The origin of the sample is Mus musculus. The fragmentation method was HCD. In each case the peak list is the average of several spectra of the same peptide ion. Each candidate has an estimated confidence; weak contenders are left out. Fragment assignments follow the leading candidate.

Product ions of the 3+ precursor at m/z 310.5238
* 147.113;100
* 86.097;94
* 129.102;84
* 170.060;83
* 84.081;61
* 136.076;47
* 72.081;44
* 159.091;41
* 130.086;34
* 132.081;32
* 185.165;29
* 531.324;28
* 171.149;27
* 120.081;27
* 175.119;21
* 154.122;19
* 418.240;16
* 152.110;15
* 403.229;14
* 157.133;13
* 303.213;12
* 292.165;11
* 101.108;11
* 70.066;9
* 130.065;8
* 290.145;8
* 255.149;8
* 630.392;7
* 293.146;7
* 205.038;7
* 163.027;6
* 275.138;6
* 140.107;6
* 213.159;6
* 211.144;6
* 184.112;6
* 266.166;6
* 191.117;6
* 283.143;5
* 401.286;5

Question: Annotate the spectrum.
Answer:
y(1): 147.113
y(2): 303.213
y(2)++: 152.110
y(3): 418.240
y(4): 531.324
y(4)++: 266.166
y(5): 630.392
y(1)-H2O: 129.102
y(1)-NH3: 130.086
int. LV-CO: 185.165
int. LV: 213.159
V immonium: 72.081
K-NH3 immonium: 84.081
L/I immonium: 86.097
K immonium: 101.108
W immonium: 159.091

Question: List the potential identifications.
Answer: WLVIDRK
Chance of being right: 85%
Could also be: LWVLDRK (confidence 5%)
More than one peptide fits the precursor and some of the fragments.

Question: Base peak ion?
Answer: At m/z 147.113: y(1), corresponding to the last residue (K), charge 1+.